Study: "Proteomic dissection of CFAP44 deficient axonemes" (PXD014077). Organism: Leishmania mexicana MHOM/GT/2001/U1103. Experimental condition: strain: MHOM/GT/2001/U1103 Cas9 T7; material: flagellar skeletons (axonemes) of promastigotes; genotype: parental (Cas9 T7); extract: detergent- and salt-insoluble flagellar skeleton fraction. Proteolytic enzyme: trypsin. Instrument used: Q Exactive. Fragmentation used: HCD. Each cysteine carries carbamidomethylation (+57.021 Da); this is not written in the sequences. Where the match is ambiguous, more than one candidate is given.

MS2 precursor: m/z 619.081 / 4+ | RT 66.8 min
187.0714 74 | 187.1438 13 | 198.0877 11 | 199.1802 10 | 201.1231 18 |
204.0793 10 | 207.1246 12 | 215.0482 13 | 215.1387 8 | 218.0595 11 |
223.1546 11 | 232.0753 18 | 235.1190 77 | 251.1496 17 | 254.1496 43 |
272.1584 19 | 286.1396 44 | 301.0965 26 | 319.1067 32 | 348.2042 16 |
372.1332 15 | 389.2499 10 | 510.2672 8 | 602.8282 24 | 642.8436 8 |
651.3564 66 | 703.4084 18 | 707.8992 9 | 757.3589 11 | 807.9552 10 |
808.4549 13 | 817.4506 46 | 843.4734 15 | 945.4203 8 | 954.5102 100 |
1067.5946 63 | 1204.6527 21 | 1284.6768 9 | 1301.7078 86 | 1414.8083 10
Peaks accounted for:
389.2499,y3
703.4084,y6
817.4506,y7
954.5102,y8
1067.5946,y9
1204.6527,y10
602.8282,y10++
1301.7078,y11
651.3564,y11++
707.8992,y12++
807.9552,y14++
843.4734,y15++
187.0714,b2
286.1396,b3
1284.6768,y11-NH3
642.8436,y11-NH3++
187.1438,int. TL-CO
201.1231,int. SL
204.0793,int. AC-CO
207.1246,int. PH-CO
215.1387,int. TL
218.0595,int. CG
223.1546,int. HL-CO
232.0753,int. AC
235.1190,int. PH
251.1496,int. HL
254.1496,int. GTL-H2O
272.1584,int. GTL
301.0965,int. CGT-H2O
319.1067,int. CGT
348.2042,int. LPH
808.4549,y14++ 13C
Match: DAVACGTLASLLPHLHNSNLTLR
Conf.: very strong
Alternatives: none found
Calculated mass: 2472.2907 Da
Share of listed intensity explained: 92%
Bonds covered: 12 of 22
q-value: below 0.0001
Neutral mass: 2472.295 Da
Residues the ladder does not order: D1-A2, A4-L8, S10-L11, S18-L20, T21-R23